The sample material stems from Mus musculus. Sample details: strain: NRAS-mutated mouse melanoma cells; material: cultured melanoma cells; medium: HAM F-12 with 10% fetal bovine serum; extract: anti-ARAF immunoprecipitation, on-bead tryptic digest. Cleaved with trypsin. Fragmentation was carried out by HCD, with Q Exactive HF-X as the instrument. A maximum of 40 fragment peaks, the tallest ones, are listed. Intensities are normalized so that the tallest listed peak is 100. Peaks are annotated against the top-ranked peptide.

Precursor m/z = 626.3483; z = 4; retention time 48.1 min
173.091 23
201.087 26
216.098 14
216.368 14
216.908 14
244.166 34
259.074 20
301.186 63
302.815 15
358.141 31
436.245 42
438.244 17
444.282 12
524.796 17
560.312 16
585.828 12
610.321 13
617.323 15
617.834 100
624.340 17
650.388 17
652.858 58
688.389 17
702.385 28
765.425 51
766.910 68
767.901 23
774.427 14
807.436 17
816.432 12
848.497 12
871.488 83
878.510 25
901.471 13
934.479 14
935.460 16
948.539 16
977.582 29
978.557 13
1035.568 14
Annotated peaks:
m/z 244.166: y2
m/z 444.282: y4
m/z 774.427: y7
m/z 871.488: y8
m/z 436.245: y8++
m/z 201.087: b2
m/z 807.436: b7
m/z 524.796: b9++
m/z 560.312: b10++
m/z 624.340: b11++
m/z 652.858: b12++
m/z 702.385: b13++
m/z 766.910: b14++
m/z 816.432: b15++
m/z 173.091: a2
Candidates, best first:
* AEVTLRHLQAQGVEVPSKDSLPK	high, 99%
Mods: none
Calculated mass: 2501.3602 Da
Explained intensity: 44%
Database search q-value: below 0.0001
Stretches of unproven order: A1-E2, V3-H7, L8-Q9, S17-D19, S20-L21, P22-K23
Likely interfering peptide: QM[Oxidation]VIDVLHPGK (2+, m/z 626.84): y3 301.186, y4 438.244, y7 765.425, y8 878.510